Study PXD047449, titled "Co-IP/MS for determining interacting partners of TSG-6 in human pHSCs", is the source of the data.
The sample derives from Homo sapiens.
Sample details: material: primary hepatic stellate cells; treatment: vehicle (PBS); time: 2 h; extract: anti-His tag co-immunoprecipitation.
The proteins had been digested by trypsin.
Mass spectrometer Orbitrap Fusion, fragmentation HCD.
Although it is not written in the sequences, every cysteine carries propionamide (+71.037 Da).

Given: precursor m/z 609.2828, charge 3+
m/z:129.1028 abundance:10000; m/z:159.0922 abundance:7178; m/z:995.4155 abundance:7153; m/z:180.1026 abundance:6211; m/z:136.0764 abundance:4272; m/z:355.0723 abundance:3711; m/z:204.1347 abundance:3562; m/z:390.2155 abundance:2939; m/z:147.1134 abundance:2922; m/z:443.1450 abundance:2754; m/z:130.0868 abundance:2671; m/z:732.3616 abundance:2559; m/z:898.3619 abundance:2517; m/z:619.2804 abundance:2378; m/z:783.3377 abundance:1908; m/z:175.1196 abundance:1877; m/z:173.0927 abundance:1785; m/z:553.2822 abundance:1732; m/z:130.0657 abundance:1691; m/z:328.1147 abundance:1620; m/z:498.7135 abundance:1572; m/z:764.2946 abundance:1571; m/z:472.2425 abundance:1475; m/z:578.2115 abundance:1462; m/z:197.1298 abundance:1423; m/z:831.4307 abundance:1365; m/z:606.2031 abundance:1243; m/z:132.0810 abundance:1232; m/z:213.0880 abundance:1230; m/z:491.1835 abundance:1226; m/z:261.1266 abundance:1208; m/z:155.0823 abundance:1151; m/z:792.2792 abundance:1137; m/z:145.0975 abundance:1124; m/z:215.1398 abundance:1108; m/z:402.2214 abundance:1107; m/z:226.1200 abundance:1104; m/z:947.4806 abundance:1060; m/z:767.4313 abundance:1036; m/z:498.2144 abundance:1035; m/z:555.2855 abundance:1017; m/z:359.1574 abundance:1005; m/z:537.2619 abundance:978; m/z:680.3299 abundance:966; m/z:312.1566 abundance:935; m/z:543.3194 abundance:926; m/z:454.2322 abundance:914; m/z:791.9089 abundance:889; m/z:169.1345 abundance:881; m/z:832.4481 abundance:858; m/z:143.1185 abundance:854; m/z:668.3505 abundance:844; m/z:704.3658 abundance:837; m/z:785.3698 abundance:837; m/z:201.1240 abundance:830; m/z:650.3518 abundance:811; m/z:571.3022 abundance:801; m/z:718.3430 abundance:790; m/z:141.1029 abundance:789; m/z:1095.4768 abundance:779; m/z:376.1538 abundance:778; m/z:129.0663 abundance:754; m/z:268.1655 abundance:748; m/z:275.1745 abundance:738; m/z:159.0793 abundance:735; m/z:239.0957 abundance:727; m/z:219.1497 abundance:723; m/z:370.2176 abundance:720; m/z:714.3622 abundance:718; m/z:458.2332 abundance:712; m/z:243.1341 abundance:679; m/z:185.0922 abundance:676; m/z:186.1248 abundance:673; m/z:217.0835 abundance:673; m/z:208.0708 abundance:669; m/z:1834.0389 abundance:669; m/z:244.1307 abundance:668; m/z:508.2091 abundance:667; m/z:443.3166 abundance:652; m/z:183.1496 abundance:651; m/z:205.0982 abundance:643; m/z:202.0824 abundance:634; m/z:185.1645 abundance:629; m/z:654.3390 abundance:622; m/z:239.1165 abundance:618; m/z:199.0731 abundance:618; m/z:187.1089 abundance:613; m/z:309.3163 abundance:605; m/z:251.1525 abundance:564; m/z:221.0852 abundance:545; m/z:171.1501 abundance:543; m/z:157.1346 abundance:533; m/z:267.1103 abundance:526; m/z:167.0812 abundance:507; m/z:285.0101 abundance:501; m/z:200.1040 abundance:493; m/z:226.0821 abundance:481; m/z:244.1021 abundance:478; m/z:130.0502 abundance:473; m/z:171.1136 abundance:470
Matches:
1. LM[+15.9949]DDKLVPDDDYWGK (confidence 0.99)
Modifications: oxidation on M2
From protein: Supervillin (SVIL, O95425)
Taxon: Homo sapiens
Order not fixed by the main ion series: L1-M2
Peak annotations:
y1-H2O 129.1028
y1-NH3 130.0868
immonium Y 136.0764
y1 147.1134
immonium W 159.0922
y2-H2O 186.1248
y2-NH3 187.1089
b2-CH4SO 197.1298
y2 204.1347
b2 261.1266
b3-CH4SO 312.1566
internal PDD 328.1147
internal DDK 359.1574
b3 376.1538
y3 390.2155
internal PDDD 443.1450
internal DDKL 472.2425
b4 491.1835
y8^2 498.2144
y4 553.2822
internal PDDDY 606.2031
b5 619.2804
a6 704.3658
b6-H2O 714.3622
b6 732.3616
b7-CH4SO 767.4313
y6 783.3377
b7 831.4307
y7 898.3619
y8 995.4155